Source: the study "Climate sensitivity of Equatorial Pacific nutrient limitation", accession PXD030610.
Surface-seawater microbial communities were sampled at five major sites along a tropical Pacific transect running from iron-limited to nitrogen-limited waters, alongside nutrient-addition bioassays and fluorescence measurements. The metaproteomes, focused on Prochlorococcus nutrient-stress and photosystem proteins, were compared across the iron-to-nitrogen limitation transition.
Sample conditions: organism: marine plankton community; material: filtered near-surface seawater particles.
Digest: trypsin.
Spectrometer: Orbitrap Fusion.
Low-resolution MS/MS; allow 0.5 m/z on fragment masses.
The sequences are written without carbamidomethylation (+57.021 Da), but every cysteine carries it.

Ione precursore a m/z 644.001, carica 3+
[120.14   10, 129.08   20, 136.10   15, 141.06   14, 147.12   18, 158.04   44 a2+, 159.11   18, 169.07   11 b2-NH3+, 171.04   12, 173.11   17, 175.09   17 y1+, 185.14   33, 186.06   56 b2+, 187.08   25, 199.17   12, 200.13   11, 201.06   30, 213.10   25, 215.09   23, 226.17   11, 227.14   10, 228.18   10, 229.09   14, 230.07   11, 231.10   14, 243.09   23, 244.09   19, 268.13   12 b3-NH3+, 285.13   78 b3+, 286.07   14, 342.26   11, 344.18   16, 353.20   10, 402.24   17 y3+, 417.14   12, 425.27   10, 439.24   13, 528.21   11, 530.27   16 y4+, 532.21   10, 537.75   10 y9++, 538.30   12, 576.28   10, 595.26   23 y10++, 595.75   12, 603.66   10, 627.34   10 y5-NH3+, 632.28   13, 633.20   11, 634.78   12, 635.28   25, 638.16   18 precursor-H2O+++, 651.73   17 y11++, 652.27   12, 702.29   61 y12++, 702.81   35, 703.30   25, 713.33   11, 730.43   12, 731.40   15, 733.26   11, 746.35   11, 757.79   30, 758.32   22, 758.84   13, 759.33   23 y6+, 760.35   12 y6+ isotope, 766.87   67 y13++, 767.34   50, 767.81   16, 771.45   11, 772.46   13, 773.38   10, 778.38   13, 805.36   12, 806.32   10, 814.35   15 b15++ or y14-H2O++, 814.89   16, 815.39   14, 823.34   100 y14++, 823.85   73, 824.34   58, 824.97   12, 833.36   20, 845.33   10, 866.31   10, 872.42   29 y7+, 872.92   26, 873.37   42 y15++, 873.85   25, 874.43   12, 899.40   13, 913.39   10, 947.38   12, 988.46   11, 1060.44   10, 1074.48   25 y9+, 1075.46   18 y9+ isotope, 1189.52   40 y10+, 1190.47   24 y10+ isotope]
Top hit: NAVIETIDSDLDNKVQR
Est. probability: 0.99
Modifications: none
Molecular formula: C80H136N24O31
Matched intensity: 38%
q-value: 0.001
Measured neutral mass: 1928.981 Da
Residues the ladder does not order: N1-A2, S9-D10, D12-N13, V15-Q16